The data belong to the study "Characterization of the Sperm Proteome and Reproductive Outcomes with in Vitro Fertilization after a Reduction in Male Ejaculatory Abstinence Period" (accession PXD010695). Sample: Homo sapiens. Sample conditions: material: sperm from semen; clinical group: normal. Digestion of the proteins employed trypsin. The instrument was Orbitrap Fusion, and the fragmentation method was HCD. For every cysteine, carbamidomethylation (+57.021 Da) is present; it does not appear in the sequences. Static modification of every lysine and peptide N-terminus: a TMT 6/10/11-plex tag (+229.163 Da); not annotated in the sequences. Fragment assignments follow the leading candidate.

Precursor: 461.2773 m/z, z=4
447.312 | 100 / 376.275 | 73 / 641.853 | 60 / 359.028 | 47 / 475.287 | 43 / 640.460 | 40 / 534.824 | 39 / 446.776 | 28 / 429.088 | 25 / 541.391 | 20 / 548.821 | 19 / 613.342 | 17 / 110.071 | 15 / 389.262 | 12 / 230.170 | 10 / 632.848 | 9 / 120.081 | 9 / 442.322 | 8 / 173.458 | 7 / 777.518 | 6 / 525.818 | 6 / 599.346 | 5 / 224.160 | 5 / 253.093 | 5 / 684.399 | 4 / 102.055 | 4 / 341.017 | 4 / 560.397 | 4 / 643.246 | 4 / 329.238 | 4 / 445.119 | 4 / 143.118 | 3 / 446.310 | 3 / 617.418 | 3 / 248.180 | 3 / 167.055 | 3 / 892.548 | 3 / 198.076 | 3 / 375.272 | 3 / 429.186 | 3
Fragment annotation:
m/z 376.275: y1 +K
m/z 447.312: y2 +A
m/z 224.160: y2²⁺
m/z 560.397: y3 +L
m/z 617.418: y4 +G
m/z 329.238: b1 +V
m/z 442.322: b2 +L
m/z 541.391: b3 +V
m/z 640.460: b4 +V
m/z 777.518: b5 +H
m/z 389.262: b5²⁺
m/z 892.548: b6 +D
m/z 446.776: b6²⁺
m/z 475.287: b7²⁺ +G
m/z 548.821: b8²⁺ +F
m/z 613.342: b9²⁺ +E
m/z 641.853: b10²⁺ +G
m/z 632.848: b10-H2O²⁺
m/z 253.093: internal HD
m/z 102.055: imm. E
m/z 110.071: imm. H
m/z 120.081: imm. F
m/z 230.170: whole tag
Suggested sequence: VLVVHDGFEGLAK - almost certain, 99%
Theoretical neutral mass: 1841.0817 Da | Precursor mass error: -0.9 ppm | Organism: Homo sapiens | Precursor neutral mass: 1841.080 Da | Order not shown by the fragments: none